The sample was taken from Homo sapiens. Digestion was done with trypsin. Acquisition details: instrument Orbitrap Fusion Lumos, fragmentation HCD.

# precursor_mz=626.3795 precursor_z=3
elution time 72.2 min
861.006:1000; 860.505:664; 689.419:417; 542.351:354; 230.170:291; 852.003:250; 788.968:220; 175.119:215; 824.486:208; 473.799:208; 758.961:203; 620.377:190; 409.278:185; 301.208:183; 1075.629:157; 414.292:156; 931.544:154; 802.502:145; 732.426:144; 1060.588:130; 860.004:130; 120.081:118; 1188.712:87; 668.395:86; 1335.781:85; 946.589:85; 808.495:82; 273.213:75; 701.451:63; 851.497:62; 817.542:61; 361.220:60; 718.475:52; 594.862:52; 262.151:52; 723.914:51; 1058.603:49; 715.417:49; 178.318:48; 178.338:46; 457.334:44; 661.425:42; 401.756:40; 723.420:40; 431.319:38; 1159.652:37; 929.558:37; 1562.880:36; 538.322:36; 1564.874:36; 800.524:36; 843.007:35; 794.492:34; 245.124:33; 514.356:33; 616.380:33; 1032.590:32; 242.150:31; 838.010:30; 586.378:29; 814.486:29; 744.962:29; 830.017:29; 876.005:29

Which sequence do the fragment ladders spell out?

Precursor neutral mass is 1876.117 Da (m/z 626.3795, charge state 3+).

With water plus a proton (19.018) as the starting point, the y ladder from the C-terminus reads:
y1 175.119: +156.101 = R
y2 262.151: +87.032 = S
y3 361.220: +99.069 = V
y4 718.475: +357.255 = K(+229.16)
y5 817.542: +99.067 = V
y6 946.589: +129.047 = E
y7 1075.629: +129.040 = E
y8 1188.712: +113.083 = L/I
y9 1335.781: +147.069 = F
Step from the final y ion to the whole peptide (MH+): 541.34 = a gap that this step does not resolve

Start at 1.007 (a proton) and follow the b series from the N-terminus:
b1 301.208: +300.201 = A with the terminal +229.16
b2 414.292: +113.084 = L/I
b3 542.351: +128.059 = Q
b4 689.419: +147.068 = F
b5 802.502: +113.083 = L/I
b6 931.544: +129.042 = E
b7 1060.588: +129.044 = E
b8 1159.652: +99.064 = V

We match the spectrum to [TMT6plex]-ALQFLEEVK[TMT6plex]VSR, calculated mass 1876.119 Da. Telling L from I takes more than these masses.

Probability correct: 99%
Marked peaks: [(120.081, "imm(F)"), (175.119, "y1"), (230.170, "intact tag"), (242.150, "int. LQ"), (245.124, "y2-NH3"), (262.151, "y2"), (273.213, "a1"), (301.208, "b1"), (361.220, "y3"), (409.278, "y5++"), (414.292, "b2"), (457.334, "int. VK[TMT6plex]"), (473.799, "y6++"), (514.356, "a3"), (538.322, "y7++"), (542.351, "b3"), (586.378, "int. EVK[TMT6plex]"), (594.862, "y8++"), (620.377, "parent-H2O+++"), (661.425, "a4"), (668.395, "y9++"), (689.419, "b4"), (701.451, "y4-NH3"), (715.417, "int. EEVK[TMT6plex]"), (718.475, "y4"), (723.420, "y10-H2O++"), (723.914, "y10-NH3++"), (732.426, "y10++"), (758.961, "b9++"), (788.968, "y11++"), (800.524, "y5-NH3"), (802.502, "b5"), (808.495, "b10++"), (817.542, "y5"), (843.007, "b11-H2O++"), (852.003, "b11++"), (929.558, "y6-NH3"), (931.544, "b6"), (946.589, "y6"), (1032.590, "a7"), (1058.603, "y7-NH3"), (1060.588, "b7"), (1075.629, "y7"), (1159.652, "b8"), (1188.712, "y8"), (1335.781, "y9")]